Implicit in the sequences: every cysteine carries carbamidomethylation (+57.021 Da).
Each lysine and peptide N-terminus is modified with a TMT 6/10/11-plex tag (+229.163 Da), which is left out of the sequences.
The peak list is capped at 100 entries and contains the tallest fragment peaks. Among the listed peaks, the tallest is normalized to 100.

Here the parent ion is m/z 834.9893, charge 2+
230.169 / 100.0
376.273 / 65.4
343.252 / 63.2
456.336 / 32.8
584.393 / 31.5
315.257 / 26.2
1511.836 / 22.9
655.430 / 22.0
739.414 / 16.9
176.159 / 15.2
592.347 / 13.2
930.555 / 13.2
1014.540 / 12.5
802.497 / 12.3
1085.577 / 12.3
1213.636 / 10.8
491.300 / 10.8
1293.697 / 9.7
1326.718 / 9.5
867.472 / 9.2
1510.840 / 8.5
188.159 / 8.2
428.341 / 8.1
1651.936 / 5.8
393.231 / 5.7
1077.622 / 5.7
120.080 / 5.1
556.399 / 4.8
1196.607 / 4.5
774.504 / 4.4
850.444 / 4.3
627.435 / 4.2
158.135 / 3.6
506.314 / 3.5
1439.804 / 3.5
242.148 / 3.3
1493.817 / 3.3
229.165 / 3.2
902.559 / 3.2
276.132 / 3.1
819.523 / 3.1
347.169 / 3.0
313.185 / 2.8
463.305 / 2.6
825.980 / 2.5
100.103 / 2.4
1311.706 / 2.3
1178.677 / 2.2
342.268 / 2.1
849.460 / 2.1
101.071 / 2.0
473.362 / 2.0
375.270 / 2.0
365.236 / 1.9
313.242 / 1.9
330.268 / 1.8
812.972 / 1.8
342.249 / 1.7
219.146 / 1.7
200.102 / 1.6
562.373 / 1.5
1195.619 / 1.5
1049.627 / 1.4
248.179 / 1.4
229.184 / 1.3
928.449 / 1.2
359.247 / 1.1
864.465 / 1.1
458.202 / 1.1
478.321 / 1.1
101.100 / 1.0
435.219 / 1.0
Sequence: LIQAFQFTDK [secure, 99%]
Molecular formula: C73[13C]8H127N15[15N]2O20
Mass error: -0.7 ppm
Matched intensity: 82%
Source protein: thioredoxin-dependent peroxiredoxin (NEMVEDRAFT_v1g198315, A7RK73)
Location: 157-166
Organism: Nematostella vectensis
Measured neutral mass: 1667.964 Da
Stretches of unproven order: none
Peaks accounted for:
y1: 376.273
y2: 491.300
y3: 592.347
y4: 739.414
y5: 867.472
y6: 1014.540
y7: 1085.577
y8: 1213.636
y9: 1326.718
b1: 343.252
b2: 456.336
b3: 584.393
b4: 655.430
b5: 802.497
b6: 930.555
b7: 1077.622
b8: 1178.677
b9: 1293.697
y1-NH3: 359.247
y5-H2O: 849.460
y5-NH3: 850.444
y8-H2O: 1195.619
y8-NH3: 1196.607
a1: 315.257
a2: 428.341
a3: 556.399
a4: 627.435
a5: 774.504
a6: 902.559
a7: 1049.627
prec-H2O++: 825.980
int QA: 200.102
int IQ: 242.148
int FQ: 276.132
int IQA: 313.185
int QAF: 347.169
immonium Q: 101.071
immonium F: 120.080
cleaved tag: 230.169

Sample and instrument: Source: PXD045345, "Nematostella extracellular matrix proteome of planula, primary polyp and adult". The sample analysed here came from Nematostella vectensis. Experimental condition: material: decellularized mesoglea (extracellular matrix). Digest: trypsin. Run on Q Exactive.